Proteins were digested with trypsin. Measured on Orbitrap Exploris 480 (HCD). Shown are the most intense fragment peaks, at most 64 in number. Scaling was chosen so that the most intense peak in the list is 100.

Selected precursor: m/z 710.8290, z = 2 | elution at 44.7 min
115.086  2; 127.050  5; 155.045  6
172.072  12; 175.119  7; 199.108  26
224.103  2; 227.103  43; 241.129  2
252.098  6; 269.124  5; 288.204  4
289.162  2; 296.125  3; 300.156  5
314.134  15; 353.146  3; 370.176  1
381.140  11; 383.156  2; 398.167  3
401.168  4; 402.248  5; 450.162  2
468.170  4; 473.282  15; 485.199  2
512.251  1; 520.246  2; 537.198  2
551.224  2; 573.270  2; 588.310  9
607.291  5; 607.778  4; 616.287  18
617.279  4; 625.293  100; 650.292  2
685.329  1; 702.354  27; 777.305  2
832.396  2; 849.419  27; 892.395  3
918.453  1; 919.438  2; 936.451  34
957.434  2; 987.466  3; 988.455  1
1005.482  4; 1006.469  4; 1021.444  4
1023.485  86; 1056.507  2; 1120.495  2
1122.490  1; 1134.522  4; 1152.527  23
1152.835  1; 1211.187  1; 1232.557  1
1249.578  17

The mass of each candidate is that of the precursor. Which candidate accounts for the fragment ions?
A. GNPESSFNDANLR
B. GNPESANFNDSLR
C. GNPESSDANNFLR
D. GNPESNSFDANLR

A
Matches among the b and y ions: 17 for A, 12 for B, 13 for C and 15 for D.

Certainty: 99%
Assigned peaks:
175.119 → y1
288.204 → y2
402.248 → y3
473.282 → y4
588.310 → y5
702.354 → y6
849.419 → y7
936.451 → y8
1023.485 → y9
512.251 → y9 2+
1152.527 → y10
1249.578 → y11
625.293 → y11 2+
172.072 → b2
269.124 → b3
398.167 → b4
485.199 → b5
685.329 → y6-NH3
832.396 → y7-NH3
1005.482 → y9-H2O
1134.522 → y10-H2O
1232.557 → y11-NH3
616.287 → y11-H2O 2+
155.045 → b2-NH3
252.098 → b3-NH3
381.140 → b4-NH3
468.170 → b5-NH3
241.129 → a3
199.108 → internal PE-CO
227.103 → internal PE
296.125 → internal PES-H2O
314.134 → internal PES
401.168 → internal PESS
Likely co-fragmented peptide: ADIVENQVM[+15.9949]DNR [z=2] - y2 289.162, b3 300.156, y4 551.224, y5 650.292, y7 892.395